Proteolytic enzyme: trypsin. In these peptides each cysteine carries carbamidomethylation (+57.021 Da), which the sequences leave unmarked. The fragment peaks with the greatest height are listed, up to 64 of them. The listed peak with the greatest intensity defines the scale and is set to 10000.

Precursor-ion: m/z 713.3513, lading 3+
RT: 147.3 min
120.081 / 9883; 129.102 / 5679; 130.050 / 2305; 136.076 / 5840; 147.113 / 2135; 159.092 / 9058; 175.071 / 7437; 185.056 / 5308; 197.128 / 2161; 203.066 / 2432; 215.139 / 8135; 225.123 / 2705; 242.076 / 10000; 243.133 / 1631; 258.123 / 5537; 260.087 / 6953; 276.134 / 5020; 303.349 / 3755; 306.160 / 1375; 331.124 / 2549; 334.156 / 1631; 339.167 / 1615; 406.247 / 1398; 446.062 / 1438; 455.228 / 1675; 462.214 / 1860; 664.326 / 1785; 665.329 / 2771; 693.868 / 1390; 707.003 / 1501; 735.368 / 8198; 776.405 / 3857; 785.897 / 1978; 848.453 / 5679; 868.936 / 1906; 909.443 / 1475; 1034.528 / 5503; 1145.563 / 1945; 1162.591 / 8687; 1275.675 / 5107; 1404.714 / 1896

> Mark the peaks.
{"120.081": "immonium F", "129.102": "y1-18", "147.113": "y1", "159.092": "immonium W", "175.071": "a2", "185.056": "b2-18", "203.066": "b2", "242.076": "b3-18", "258.123": "int. AW", "260.087": "b3", "276.134": "int. FQ", "306.160": "int. WF-28", "331.124": "b4", "334.156": "int. WF", "406.247": "y3", "462.214": "int. WFQ", "664.326": "y5", "735.368": "y6", "848.453": "y7", "868.936": "y13^2", "1034.528": "y8", "1145.563": "y9-17", "1162.591": "y9", "1275.675": "y10"}

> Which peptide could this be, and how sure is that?
DSGAAWFQIQWLAEEMKK (confidence 99%)